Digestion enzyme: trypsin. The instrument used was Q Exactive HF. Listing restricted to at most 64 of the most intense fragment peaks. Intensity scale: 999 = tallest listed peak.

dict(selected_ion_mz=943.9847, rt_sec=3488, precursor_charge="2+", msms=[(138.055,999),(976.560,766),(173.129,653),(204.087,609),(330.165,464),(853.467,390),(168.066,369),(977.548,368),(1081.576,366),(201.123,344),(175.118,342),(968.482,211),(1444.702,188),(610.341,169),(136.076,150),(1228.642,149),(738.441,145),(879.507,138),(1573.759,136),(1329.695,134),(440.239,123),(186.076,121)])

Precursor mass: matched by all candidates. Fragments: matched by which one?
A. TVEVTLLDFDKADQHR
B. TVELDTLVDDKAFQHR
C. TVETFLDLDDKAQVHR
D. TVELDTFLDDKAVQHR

D, peptide TVELDTFLDDKAVQHR.

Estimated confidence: 0.99
Fragment assignments: 175.118 y1 +R; 440.239 y3 +QH; 610.341 y5 +AV; 738.441 y6 +K; 853.467 y7 +D; 968.482 y8 +D; 1081.576 y9 +L; 1228.642 y10 +F; 1329.695 y11 +T; 1444.702 y12 +D; 201.123 b2 +TV; 330.165 b3 +E; 173.129 a2